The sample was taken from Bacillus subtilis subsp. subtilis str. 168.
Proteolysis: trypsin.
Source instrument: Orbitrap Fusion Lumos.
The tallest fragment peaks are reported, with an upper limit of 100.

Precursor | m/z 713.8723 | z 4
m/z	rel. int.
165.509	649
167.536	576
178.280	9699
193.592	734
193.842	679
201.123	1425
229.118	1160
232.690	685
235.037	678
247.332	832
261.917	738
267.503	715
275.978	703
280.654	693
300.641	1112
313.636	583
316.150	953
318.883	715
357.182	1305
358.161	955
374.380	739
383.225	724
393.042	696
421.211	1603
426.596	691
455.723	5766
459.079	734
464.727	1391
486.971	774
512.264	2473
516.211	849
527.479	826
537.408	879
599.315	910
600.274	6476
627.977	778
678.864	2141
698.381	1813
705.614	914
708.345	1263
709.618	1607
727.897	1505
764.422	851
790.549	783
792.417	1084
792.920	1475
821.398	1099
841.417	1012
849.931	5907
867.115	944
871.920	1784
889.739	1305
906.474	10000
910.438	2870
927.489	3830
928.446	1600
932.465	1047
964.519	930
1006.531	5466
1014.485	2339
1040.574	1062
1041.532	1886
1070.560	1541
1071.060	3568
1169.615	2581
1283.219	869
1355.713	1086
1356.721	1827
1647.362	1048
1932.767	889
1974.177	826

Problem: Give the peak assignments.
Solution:
- 599.32: y5
- 698.38: y6 +V
- 927.49: y9 +GTA
- 1040.57: y10 +I
- 1169.62: y11 +E
- 1355.71: y13 +SV
- 727.90: y14^2 +V
- 792.42: y15^2 +E
- 849.93: y16^2 +D
- 906.47: y17^2 +L
- 1006.53: y19^2 +SI
- 1070.56: y20^2 +Q
- 600.27: b5
- 300.64: b5^2
- 841.42: b7 +LQ
- 421.21: b7^2
- 928.45: b8 +S
- 464.73: b8^2
- 1041.53: b9 +I
- 910.44: b8-H2O
- 455.72: b8-H2O^2
- 512.26: b9-H2O^2
- 709.62: precursor-NH3^4
- 201.12: int. SI
- 229.12: int. LD
- 316.15: int. EVS
- 358.16: int. LDE
- 792.92: y15^2 13C
- 1071.06: y20^2 13C

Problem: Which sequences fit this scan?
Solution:
1. RAENELQSILDEVSVEIGTAVSEHVK, probability 99%

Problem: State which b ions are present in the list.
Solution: b5, b7, b8 and b9.

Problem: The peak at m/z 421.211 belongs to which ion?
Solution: m/z 421.211 is due to b7^2, that is, the first 7 residues (RAENELQ), charge 2+.

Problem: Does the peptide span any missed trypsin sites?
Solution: 1, on the C-terminal side of R1.